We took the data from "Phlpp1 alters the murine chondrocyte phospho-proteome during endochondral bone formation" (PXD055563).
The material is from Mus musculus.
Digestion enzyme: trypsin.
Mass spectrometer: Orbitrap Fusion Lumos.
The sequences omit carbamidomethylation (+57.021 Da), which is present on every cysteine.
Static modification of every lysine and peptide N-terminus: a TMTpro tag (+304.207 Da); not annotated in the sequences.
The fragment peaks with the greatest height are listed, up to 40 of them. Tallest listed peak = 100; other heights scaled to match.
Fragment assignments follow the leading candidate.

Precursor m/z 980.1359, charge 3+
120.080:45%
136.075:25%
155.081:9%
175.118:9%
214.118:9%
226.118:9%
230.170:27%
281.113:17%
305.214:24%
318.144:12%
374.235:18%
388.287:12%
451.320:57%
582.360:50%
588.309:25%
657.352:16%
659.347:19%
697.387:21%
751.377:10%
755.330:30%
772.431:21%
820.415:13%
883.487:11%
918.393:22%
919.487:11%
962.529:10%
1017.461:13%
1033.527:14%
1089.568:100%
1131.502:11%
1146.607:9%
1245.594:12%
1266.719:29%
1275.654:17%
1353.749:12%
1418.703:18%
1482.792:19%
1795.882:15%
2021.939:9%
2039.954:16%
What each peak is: 120.080 (immonium F), 136.075 (immonium Y), 155.081 (internal PG), 175.118 (y1), 214.118 (internal VN), 226.118 (internal QP), 305.214 (tag ion), 318.144 (internal PGY), 588.309 (y6), 657.352 (b4-H3PO4), 659.347 (y7), 755.330 (b4), 772.431 (y8), 820.415 (b5-H3PO4), 918.393 (b5), 919.487 (b6-H3PO4), 1017.461 (b6), 1033.527 (b7-H3PO4), 1089.568 (y11), 1131.502 (b7), 1146.607 (b8-H3PO4), 1275.654 (b9-H3PO4), 1418.703 (y15)
Plausible peptides:
* S[Phospho]PGEYVNIEFGSGQPGYLAGPATSR (confidence 0.99)
Mods: phosphorylation on S1; Chemical formula: C121[13C]7H194N31[15N]2O44P; Calculated monoisotopic mass: 2937.3871 Da; Share of listed intensity explained: 58%; Backbone bonds with an ion: 10 of 24; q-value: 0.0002; From protein: Insulin receptor substrate 1 (Irs1, P35569); Location: 887-911; Species: Mus musculus; Order taken from the database: S1-E4, I8-F10, G11-Q14, P15-Y17, G20-S24